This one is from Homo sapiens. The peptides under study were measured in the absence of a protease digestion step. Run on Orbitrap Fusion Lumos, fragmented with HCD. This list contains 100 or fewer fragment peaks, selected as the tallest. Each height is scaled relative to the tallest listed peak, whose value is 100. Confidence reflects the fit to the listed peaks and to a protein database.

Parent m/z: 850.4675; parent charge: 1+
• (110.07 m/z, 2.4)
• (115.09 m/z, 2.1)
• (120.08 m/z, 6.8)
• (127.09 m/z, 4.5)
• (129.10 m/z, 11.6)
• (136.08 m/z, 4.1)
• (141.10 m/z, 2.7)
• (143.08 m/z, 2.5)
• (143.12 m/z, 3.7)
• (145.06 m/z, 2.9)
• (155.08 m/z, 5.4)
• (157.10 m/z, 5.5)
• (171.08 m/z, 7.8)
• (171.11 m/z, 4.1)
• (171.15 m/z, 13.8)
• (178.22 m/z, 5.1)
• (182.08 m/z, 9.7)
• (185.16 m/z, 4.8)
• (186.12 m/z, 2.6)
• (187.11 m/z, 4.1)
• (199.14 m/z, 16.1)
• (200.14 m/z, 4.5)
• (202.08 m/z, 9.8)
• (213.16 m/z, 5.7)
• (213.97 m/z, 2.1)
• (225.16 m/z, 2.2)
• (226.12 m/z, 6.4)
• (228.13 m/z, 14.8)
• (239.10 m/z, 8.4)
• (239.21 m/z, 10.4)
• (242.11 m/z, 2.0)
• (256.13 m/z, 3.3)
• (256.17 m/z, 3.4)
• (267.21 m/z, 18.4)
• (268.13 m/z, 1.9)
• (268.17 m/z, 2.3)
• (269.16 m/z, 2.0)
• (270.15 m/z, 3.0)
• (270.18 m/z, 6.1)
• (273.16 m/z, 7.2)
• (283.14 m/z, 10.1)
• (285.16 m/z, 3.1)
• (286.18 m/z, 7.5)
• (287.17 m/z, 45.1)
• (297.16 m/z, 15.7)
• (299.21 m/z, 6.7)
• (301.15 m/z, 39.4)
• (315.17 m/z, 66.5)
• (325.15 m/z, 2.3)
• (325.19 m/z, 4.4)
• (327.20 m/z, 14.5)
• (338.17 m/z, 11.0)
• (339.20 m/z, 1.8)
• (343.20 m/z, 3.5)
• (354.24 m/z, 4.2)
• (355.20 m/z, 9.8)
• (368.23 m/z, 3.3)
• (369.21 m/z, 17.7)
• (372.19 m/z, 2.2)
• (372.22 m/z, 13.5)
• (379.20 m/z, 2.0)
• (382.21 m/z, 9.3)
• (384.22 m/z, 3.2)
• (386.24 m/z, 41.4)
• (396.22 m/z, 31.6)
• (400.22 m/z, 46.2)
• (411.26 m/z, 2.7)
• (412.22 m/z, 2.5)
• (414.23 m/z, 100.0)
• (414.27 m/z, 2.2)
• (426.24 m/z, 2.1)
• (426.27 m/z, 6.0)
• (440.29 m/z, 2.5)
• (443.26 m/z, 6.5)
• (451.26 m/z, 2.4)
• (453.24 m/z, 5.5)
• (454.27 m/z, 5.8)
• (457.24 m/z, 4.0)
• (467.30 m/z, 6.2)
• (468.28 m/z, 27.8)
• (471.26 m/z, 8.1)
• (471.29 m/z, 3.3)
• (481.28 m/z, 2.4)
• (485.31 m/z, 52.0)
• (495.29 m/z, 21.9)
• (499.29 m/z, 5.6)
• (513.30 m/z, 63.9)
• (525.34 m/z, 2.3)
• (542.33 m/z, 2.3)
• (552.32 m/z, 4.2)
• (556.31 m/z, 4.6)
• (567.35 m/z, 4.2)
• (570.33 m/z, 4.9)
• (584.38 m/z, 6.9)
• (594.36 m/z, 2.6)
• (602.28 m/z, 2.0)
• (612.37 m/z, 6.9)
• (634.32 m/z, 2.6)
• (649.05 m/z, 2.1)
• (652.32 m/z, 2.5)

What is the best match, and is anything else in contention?
* VVSGGIVGY [confident, 99%]

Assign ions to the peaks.
136.08 immonium Y, 171.15 a2, 182.08 y1, 199.14 b2, 202.08 internal SGG, 228.13 internal GGI, 239.10 y2, 270.18 internal GIV, 286.18 b3, 301.15 internal VSGG, 315.17 internal SGGI, 325.19 b4-18, 327.20 internal GGIV, 338.17 y3, 343.20 b4, 372.22 a5, 382.21 b5-18, 400.22 b5, 451.26 y4, 485.31 a6, 495.29 b6-18, 513.30 b6, 584.38 a7, 594.36 b7-18, 612.37 b7, 634.32 y7-18, 652.32 y7

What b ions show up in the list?
b2, b3, b4, b5, b6 and b7.

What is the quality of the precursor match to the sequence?
Calculation gives m/z 850.4669, hence an error of +0.7 ppm.

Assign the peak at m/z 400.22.
m/z 400.22 is due to b5, that is, the first 5 residues (VVSGG), charge 1+.

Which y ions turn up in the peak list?
y1, y2, y3, y4 and y7.